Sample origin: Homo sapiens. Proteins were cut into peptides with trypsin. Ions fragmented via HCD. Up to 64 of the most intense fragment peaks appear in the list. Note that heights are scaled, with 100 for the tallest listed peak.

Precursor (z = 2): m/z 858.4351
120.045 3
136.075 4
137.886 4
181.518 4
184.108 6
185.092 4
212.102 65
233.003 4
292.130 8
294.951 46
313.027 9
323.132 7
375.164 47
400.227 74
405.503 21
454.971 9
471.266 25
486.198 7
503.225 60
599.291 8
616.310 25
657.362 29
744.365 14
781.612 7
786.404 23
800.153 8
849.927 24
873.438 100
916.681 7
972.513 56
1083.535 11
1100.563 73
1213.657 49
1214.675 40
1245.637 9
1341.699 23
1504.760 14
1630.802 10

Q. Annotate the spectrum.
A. 400.227 = y4, 471.266 = y5, 657.362 = y7, 786.404 = y8, 873.438 = y9, 972.513 = y10, 1100.563 = y11, 1213.657 = y12, 1341.699 = y13, 1504.760 = y14, 212.102 = b2, 375.164 = b3, 503.225 = b4, 616.310 = b5, 744.365 = b6, 1083.535 = y11-NH3, 486.198 = b4-NH3, 184.108 = a2, 849.927 = prec-NH3 2+, 292.130 = int YQ, 136.075 = Imm-Y

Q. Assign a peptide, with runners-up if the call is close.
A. {"PNYQLQVSESVAPGAR": "99%"}

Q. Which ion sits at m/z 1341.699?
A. The ion y13 gives the peak at m/z 1341.699; it corresponds to the last 13 residues (QLQVSESVAPGAR), charge 1+.